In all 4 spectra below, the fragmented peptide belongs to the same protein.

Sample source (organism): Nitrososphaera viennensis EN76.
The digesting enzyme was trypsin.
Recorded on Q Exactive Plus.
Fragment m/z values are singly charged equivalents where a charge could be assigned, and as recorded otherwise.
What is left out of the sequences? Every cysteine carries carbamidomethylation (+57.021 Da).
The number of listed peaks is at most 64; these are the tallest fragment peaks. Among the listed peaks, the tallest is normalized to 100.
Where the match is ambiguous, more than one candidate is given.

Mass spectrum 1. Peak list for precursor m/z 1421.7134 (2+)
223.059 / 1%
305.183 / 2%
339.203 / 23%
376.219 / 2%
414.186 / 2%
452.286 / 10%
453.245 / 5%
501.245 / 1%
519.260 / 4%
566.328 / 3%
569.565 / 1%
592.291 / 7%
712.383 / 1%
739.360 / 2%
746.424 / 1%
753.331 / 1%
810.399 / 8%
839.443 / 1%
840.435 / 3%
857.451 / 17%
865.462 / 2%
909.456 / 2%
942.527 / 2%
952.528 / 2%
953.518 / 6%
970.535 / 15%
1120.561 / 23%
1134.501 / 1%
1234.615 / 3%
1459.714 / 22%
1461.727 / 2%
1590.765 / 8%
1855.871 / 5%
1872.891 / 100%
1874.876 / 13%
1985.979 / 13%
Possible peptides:
1) SFGINPLQIPANMPQNPNVAFSEASAK, 99%
Peak annotations: {"305.183": "y3", "376.219": "y4", "592.291": "y6", "739.360": "y7", "810.399": "y8", "909.456": "y9", "1120.561": "y11", "1234.615": "y12", "1459.714": "y14", "1590.765": "y15", "1872.891": "y18", "1985.979": "y19", "519.260": "b5", "857.451": "b8", "970.535": "b9", "1855.871": "y18-NH3", "501.245": "b5-H2O", "839.443": "b8-H2O", "840.435": "b8-NH3", "952.528": "b9-H2O", "953.518": "b9-NH3", "339.203": "internal-PLQ", "452.286": "internal-PLQI", "453.245": "internal-NPLQ"}

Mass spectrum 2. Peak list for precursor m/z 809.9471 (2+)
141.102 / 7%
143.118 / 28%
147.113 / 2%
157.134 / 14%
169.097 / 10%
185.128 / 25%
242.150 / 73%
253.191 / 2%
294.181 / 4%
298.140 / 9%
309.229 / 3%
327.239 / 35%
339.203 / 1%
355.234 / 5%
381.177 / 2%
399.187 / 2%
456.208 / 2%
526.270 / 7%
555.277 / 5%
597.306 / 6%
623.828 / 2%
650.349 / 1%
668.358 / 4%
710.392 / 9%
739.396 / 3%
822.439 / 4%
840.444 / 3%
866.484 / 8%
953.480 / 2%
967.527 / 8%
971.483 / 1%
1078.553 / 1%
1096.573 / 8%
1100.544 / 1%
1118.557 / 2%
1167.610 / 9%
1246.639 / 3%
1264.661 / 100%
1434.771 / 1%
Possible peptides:
1) ALGIPAETGVLATMFK, 99%
Peak annotations: {"147.113": "y1", "294.181": "y2", "526.270": "y4", "597.306": "y5", "710.392": "y6", "866.484": "y8", "967.527": "y9", "1096.573": "y10", "1167.610": "y11", "1264.661": "y12", "1434.771": "y14", "185.128": "b2", "242.150": "b3", "355.234": "b4", "1078.553": "y10-H2O", "623.828": "y12-H2O++", "157.134": "a2", "327.239": "a4", "141.102": "internal-PA-CO", "169.097": "internal-PA", "298.140": "internal-PAE", "339.203": "internal-GIPA", "399.187": "internal-PAET", "456.208": "internal-PAETG", "555.277": "internal-PAETGV"}

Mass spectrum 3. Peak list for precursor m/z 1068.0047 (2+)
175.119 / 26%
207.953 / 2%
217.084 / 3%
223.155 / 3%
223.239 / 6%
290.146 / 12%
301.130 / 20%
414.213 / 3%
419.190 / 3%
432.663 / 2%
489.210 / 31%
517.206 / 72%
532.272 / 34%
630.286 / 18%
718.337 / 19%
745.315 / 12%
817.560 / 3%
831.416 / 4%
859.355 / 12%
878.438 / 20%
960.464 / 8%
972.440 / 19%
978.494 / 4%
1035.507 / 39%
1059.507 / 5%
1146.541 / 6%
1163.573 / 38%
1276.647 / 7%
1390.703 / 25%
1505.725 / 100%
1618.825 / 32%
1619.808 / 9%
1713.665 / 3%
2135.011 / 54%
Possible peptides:
1) TDYHIDNIQGFIADLEDR, 99%
Peak annotations: {"175.119": "y1", "290.146": "y2", "419.190": "y3", "532.272": "y4", "718.337": "y6", "831.416": "y7", "978.494": "y8", "1035.507": "y9", "1163.573": "y10", "1276.647": "y11", "1390.703": "y12", "1505.725": "y13", "1618.825": "y14", "878.438": "y15++", "217.084": "b2", "517.206": "b4", "630.286": "b5", "745.315": "b6", "859.355": "b7", "972.440": "b8", "960.464": "y8-H2O", "1146.541": "y10-NH3", "489.210": "a4", "1059.507": "prec-NH3++", "2135.011": "prec", "301.130": "internal-YH", "414.213": "internal-YHI"}

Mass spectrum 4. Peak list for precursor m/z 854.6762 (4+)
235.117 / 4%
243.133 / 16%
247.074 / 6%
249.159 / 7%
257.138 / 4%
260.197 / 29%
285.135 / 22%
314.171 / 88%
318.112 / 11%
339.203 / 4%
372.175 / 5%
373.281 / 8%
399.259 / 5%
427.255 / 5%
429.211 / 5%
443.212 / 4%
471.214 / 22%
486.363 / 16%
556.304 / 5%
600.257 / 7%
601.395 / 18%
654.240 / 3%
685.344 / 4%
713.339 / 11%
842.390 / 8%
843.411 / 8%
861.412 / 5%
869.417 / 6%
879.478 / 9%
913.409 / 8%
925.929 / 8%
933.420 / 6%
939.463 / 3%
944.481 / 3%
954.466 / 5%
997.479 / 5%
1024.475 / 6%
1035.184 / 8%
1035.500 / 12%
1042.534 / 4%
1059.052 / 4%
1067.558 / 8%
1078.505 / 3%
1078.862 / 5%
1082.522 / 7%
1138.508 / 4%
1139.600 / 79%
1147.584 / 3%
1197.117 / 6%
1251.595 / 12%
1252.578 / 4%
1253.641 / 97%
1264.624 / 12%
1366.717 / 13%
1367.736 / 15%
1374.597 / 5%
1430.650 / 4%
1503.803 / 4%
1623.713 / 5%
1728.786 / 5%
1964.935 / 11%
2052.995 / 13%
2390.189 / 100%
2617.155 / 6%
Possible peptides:
1) LAELEWFHPIQSSSASEHINPYYDDLLLK, 98%
Peak annotations: {"260.197": "y2", "373.281": "y3", "486.363": "y4", "601.395": "y5", "879.478": "y7", "1042.534": "y8", "1139.600": "y9", "1253.641": "y10", "1366.717": "y11", "1503.803": "y12", "939.463": "y16++", "1964.935": "y17", "2390.189": "y21", "314.171": "b3", "427.255": "b4", "556.304": "b5", "399.259": "a4", "235.117": "internal-HP", "243.133": "internal-EL", "257.138": "internal-FH-CO", "285.135": "internal-FH", "339.203": "internal-PIQ", "372.175": "internal-ELE", "429.211": "internal-LEW", "443.212": "internal-AELE", "471.214": "internal-WFH", "600.257": "internal-EWFH", "654.240": "internal-PYYDD"}

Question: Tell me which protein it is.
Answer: A-type ATP synthase subunit I (atpI, A0A060HN12).

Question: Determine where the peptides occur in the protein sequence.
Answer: LAELEWFHPIQSSSASEHINPYYDDLLLK (30-58), ALGIPAETGVLATMFK (72-87), TDYHIDNIQGFIADLEDR (94-111), SFGINPLQIPANMPQNPNVAFSEASAK (216-242).

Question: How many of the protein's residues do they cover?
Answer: That is 90 of 711 residues, so 13%.